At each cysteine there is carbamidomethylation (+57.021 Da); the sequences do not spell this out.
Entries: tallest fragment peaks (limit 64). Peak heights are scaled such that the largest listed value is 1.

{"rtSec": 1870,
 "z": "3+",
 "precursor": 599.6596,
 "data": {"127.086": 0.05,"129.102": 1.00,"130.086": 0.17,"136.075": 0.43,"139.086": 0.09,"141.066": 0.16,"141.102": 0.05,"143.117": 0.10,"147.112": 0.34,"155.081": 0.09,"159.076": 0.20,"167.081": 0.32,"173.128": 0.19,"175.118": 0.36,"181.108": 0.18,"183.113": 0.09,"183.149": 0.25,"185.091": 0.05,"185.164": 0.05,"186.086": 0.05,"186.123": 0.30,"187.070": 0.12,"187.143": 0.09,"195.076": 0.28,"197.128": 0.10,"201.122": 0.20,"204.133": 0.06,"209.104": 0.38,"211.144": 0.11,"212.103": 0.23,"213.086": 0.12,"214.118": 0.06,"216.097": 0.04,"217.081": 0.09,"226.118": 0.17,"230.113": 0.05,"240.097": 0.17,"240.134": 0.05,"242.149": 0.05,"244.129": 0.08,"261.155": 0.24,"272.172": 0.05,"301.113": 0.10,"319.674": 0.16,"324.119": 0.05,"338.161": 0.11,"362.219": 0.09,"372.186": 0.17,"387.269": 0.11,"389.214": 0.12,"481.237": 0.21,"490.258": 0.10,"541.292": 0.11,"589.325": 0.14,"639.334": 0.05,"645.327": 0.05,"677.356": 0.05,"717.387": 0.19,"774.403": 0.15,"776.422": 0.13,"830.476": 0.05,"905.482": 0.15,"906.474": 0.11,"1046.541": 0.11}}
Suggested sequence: HAFGKPISELQSIQNK
How sure: 99%
Formula: C80H129N23O24
Calculated monoisotopic mass: 1795.9581 Da
Precursor mass error: -0.6 ppm
Intensity explained: 37%
From protein: Short-chain specific acyl-CoA dehydrogenase, mitochondrial (ACD1, B5Y5R5)
Taxon: Phaeodactylum tricornutum
Assigned peaks: y1-H2O 129.102 | y1-NH3 130.086 | y1 147.112 | a2 181.108 | b2 209.104 | y2-NH3 244.129 | y2 261.155 | b6++ 319.674 | b3-H2O 338.161 | y3-NH3 372.186 | y3 389.214 | b5 541.292 | y5 589.325 | b12-H2O++ 639.334 | y6 717.387 | y7 830.476 | y9 1046.541

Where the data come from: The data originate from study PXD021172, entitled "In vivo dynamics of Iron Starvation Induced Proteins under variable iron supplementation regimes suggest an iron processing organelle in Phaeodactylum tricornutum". Source species: Phaeodactylum tricornutum. Recorded for this sample: material: cells. The digestion used trypsin. Data were collected on Q Exactive Plus.